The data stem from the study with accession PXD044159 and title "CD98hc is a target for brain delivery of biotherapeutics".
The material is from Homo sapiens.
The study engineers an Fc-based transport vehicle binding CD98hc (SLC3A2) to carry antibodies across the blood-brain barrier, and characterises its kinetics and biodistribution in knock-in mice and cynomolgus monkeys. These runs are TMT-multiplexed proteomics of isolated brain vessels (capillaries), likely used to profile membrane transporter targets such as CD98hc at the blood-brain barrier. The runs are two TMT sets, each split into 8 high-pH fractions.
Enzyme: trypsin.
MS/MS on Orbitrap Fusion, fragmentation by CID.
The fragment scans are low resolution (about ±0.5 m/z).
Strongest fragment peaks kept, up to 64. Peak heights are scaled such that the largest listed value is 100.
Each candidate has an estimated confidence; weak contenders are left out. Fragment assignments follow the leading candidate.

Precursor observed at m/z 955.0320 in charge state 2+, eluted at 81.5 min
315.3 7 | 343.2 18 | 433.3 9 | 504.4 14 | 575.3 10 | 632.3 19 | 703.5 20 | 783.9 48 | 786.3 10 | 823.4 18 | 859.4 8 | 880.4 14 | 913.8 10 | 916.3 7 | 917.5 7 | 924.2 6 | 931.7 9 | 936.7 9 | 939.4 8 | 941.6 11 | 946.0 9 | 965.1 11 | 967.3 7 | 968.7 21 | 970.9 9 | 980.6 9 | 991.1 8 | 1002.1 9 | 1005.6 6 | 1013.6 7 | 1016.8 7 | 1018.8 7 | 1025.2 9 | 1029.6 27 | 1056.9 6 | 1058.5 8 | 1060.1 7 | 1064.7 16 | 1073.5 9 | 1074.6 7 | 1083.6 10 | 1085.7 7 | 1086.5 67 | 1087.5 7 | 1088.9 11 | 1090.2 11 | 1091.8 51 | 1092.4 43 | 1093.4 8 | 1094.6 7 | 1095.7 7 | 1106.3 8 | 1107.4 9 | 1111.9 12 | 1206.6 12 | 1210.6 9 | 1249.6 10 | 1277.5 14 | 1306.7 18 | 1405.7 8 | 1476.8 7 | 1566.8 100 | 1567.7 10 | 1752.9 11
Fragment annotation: 433.3 [y2 +GK(tmt)] | 504.4 [y3 +A] | 632.3 [y5 +GA] | 703.5 [y6 +A] | 859.4 [y8 +GV] | 1029.6 [y10 +P(ox)G] | 1086.5 [y11 +G] | 1249.6 [y12 +Y] | 1306.7 [y13 +G] | 1566.8 [y15 +PY] | 783.9 [y15++] | 343.2 [b1 +(tmt)-L] | 823.4 [b5] | 880.4 [b6 +G] | 1107.4 [b9 +P(ox)GG] | 1206.6 [b10 +V] | 1277.5 [b11 +A] | 1405.7 [b13 +GA] | 1476.8 [b14 +A] | 315.3 [a1] | 575.3 [y4 or a3] | 946.0 [precursor-H2O++] | 1087.5 [y11 isotope] | 1567.7 [y15 isotope]
Suggested sequence: (tmt)-LPYGYGP(ox)GGVAGAAGK(tmt) (very likely, 90%)
Molecular formula: C82[13C]8H139N19[15N]2O24
Monoisotopic mass: 1908.0511 Da
Bond coverage: 11 of 15
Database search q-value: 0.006
Protein match: Elastin (ELN, P15502)
Location: 226-241
Taxon: Homo sapiens
Observed mass: 1908.049 Da
Residues whose order the peaks leave open: P2-Y3, P7-G8, G12-A13, G15-K16